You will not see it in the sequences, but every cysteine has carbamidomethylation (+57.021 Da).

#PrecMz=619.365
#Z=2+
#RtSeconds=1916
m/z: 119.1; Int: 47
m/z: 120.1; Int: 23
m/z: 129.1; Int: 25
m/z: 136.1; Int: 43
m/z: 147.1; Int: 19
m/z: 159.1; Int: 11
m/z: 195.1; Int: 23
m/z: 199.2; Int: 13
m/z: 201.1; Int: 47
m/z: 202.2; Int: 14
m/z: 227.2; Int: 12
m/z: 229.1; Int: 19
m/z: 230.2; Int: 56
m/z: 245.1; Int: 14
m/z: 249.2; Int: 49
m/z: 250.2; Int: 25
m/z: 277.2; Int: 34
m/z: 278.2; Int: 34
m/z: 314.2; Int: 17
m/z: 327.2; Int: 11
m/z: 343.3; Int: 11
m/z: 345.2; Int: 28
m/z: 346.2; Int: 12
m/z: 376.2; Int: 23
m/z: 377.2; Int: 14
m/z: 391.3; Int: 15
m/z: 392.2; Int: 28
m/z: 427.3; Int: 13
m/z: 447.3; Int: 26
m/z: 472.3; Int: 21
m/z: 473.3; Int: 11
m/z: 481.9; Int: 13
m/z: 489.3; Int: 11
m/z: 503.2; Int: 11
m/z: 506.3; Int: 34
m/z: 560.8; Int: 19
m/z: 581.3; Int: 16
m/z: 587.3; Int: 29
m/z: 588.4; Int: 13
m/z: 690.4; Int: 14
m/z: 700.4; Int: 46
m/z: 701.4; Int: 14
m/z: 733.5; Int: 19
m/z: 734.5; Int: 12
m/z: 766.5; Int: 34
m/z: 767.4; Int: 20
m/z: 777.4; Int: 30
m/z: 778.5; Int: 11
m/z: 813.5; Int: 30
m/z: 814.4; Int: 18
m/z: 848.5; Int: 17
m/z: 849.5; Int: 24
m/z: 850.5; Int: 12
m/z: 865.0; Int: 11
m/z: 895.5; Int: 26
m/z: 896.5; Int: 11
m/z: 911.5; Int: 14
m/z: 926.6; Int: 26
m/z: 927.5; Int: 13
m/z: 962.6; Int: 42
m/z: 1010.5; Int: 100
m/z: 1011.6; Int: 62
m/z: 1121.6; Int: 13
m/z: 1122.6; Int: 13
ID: YLIDFIKPTK 99%
Modified residues: none
Molecular formula: C61H96N12O15
Calculated monoisotopic mass: 1236.7118 Da
Intensity explained: 18%
Bonds covered: 5 of 9
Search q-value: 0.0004
Species: Nitrosopumilus maritimus
Assignments: 129.1 y1-H2O | 147.1 y1 | 230.2 y2-H2O | 249.2 a2 | 277.2 b2 | 327.2 y3-H2O | 345.2 y3 | 733.5 y6 | 734.5 y6 isotope | 848.5 y7

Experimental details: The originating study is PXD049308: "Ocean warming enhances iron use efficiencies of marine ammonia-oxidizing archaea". The sample was sourced from Nitrosopumilus maritimus SCM1. The study asks how growth temperature and iron availability interact to shape iron requirements and iron use efficiency in the marine ammonia-oxidizing archaeon Nitrosopumilus maritimus SCM1. Cultures were grown at 23, 27 and 32 °C under low-iron (250 nM) and high-iron (1.25 µM) conditions, and whole-cell proteomes were compared. Sample details: strain: SCM1; material: whole cells; medium: trace metal clean medium with 1 mM ammonia. Enzymatic digestion was performed using trypsin. For these measurements the instrument was Orbitrap Fusion. Low-resolution MS/MS; allow 0.5 m/z on fragment masses.